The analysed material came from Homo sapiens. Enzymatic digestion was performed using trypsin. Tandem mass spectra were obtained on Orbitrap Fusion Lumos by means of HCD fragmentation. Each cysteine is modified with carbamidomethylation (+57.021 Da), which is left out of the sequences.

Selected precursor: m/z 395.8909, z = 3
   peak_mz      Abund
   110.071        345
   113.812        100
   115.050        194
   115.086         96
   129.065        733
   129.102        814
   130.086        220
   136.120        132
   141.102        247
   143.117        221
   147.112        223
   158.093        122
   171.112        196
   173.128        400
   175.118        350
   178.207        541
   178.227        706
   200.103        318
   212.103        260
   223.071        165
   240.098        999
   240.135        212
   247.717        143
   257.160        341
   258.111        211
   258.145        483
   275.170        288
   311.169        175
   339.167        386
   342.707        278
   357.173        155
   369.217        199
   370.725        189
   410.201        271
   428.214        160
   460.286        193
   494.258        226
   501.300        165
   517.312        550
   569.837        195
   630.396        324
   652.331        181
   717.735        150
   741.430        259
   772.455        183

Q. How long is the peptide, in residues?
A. A total of 9 residues.

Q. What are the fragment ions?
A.
mz,ion
147.112,y1
275.170,y2
517.312,y3
630.396,y4
258.111,b2
357.173,b3
428.214,b4
129.102,y1-H2O
130.086,y1-NH3
257.160,y2-H2O
258.145,y2-NH3
741.430,y5-NH3
240.098,b2-H2O
339.167,b3-H2O
410.201,b4-H2O
652.331,b6-NH3

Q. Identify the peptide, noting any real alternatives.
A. EQVAQLK[+114.0429]QK
Chance of being right: 0.99
Close rivals: none

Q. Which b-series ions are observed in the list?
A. b2, b3 and b4.

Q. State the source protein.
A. Transcription factor JunB (JUNB, P17275), residues 319 to 327; number of other genes with the same peptide: 2.